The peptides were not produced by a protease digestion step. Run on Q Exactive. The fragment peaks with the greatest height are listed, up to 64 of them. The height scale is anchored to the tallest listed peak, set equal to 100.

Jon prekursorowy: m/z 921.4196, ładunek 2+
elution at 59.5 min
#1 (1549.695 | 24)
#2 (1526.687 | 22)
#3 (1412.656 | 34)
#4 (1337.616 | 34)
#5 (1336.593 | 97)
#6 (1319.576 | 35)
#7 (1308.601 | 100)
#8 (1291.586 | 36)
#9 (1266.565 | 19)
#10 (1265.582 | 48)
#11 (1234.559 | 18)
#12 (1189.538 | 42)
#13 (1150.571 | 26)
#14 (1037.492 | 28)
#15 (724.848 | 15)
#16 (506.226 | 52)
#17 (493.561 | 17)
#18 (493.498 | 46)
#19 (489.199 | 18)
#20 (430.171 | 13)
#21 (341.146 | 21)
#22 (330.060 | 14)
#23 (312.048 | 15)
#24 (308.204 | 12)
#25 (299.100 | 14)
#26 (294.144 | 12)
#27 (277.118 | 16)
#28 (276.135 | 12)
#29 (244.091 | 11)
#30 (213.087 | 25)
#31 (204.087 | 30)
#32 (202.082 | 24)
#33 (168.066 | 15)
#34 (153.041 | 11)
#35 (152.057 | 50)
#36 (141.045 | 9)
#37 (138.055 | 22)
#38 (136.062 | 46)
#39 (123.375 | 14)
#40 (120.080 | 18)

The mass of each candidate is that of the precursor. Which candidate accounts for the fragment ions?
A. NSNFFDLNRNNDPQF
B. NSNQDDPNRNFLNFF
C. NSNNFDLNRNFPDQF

C.

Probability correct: 0.99
Fragment annotation:
immonium F	120.080
b2	202.082
int(PD)	213.087
int(DQ)	244.091
y2-18	276.135
y2-17	277.118
y2	294.144
b3-17	299.100
int(PDQ)	341.146
b4	430.171
y4-17	489.199
y4	506.226
y8	1037.492
y9	1150.571
b10	1189.538
y10	1265.582
a11	1308.601
b11-17	1319.576
b11	1336.593
y11	1412.656
y12	1526.687